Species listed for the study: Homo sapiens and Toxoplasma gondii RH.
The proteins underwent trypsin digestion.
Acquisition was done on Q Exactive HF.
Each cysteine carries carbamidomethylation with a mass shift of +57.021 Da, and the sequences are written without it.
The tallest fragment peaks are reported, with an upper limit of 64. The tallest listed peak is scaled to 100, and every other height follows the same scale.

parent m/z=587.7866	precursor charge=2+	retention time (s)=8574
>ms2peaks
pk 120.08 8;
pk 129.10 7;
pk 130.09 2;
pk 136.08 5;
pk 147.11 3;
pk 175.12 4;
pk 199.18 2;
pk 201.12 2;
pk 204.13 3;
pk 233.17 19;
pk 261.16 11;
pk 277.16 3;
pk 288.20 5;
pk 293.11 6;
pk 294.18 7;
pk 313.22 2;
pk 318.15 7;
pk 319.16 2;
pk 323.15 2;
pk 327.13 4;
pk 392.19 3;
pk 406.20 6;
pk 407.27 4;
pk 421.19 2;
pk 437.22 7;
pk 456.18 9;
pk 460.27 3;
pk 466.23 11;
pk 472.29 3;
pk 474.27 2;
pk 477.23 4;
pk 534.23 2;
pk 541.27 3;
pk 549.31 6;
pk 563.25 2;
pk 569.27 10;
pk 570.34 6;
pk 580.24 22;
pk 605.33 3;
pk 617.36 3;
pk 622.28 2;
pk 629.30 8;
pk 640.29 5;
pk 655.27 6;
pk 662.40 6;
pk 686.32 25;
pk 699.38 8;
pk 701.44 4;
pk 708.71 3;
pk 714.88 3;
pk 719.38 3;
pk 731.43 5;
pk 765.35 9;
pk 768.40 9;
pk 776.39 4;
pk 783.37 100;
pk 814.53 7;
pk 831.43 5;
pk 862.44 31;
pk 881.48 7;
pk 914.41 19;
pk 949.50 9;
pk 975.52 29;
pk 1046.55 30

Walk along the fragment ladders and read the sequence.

The precursor m/z of 587.7866 at charge 2+ translates to a neutral mass of 1173.559 Da.

The y ladder begins at 19.018 (water plus a proton) and is read from the C-terminus:
y1 147.11: +128.09 = K
y2 204.13: +57.02 = G
y3 319.16: +115.03 = D
y4 466.23: +147.07 = F
y5 629.30: +163.07 = Y
y6 686.32: +57.02 = G
y7 783.37: +97.05 = P
y8 914.41: +131.04 = M
Whole peptide (MH+) minus the last y ion: 260.16 = possibly F + L/I (order not shown)

So far the sequence reads <260.16>MPGYFDGK, with masses in place of the unread parts.

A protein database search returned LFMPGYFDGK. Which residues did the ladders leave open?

LF weighs 260.152, for the gap of 260.16.
Calculated mass 1173.553 Da; observed 1173.559 Da.

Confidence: high, 99%
Peaks accounted for: 120.08 = imm(F), 129.10 = y1-H2O, 130.09 = y1-NH3, 136.08 = imm(Y), 147.11 = y1, 204.13 = y2, 233.17 = a2, 261.16 = b2, 318.15 = internal PGY, 319.16 = y3, 392.19 = y7++, 466.23 = y4, 580.24 = internal PGYFD, 629.30 = y5, 686.32 = y6, 765.35 = y7-H2O, 783.37 = y7, 914.41 = y8
Another precursor seems to contribute: KAIYEYLFK (2+), giving 294.18 = y2, 313.22 = b3, 407.27 = y3, 605.33 = b5, 699.38 = y5, 768.40 = b6, 862.44 = y6, 881.48 = b7, 975.52 = y7